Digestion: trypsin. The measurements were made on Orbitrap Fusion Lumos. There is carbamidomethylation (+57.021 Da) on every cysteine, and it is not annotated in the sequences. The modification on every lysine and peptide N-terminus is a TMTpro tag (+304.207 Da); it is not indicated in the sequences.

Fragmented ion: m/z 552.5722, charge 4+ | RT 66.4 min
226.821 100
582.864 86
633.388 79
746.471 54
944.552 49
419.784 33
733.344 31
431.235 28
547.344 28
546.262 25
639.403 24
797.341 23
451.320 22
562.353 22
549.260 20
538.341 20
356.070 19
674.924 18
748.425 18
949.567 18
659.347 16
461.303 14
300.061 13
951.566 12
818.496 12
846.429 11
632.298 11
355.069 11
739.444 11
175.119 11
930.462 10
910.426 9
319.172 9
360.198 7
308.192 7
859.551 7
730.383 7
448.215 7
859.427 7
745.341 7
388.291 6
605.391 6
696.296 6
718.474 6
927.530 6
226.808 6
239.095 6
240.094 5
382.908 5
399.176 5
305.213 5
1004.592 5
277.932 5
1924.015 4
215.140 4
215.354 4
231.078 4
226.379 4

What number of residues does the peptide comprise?
Its length is 16 residues.

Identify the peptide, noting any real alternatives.
TKPASAIAEAIDAGQR, probability 99%

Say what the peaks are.
* 175.119 = y1
* 305.213 = tag ion
* 360.198 = y3
* 419.784 = b2++
* 431.235 = y4
* 538.341 = b5-H2O++
* 546.262 = y5
* 547.344 = b5++
* 582.864 = b6++
* 639.403 = b7++
* 659.347 = y6
* 674.924 = b8++
* 730.383 = y7
* 739.444 = b9++
* 859.427 = y8
* 930.462 = y9
Likely interfering peptide: GVTAIITM[Oxidation]TESGR (3+, m/z 552.64): y3 319.172, y4 448.215, b2 461.303, y5 549.260, b3 562.353, b4 633.388, y6 696.296, b5 746.471, y7 797.341, b6 859.551, y8 910.426